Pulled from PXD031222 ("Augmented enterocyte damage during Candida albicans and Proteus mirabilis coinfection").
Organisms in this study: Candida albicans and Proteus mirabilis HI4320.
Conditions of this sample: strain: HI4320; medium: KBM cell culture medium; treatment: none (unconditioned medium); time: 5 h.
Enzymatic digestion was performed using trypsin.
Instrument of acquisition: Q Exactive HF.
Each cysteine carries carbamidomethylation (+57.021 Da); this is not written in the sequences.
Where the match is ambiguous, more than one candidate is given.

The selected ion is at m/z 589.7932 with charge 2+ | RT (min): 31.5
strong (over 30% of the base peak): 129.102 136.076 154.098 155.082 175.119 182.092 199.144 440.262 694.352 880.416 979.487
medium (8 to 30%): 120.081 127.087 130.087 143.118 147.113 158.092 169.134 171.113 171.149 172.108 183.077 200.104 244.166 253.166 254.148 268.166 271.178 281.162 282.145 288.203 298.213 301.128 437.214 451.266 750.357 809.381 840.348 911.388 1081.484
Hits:
1. QAVADNEYLR, 99%
Molecular formula: C50H79N15O18 | Precursor mass error: -0.8 ppm | Explained intensity: 52% | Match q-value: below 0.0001 | Organism: Proteus mirabilis | Precursor neutral mass: 1177.572 Da | Residues whose order the peaks leave open: Q1-A2, N6-E7
What each peak is: 175.119 is y1+ | 288.203 is y2+ | 451.266 is y3+ | 694.352 is y5+ | 809.381 is y6+ | 880.416 is y7+ | 979.487 is y8+ | 200.104 is b2+ | 158.092 is y1-NH3+ | 182.092 is b2-H2O+ | 183.077 is b2-NH3+ | 281.162 is b3-H2O+ | 282.145 is b3-NH3+ | 172.108 is a2+ | 271.178 is a3+ | 143.118 is AV-CO internal | 171.113 is AV internal | 136.076 is imm Y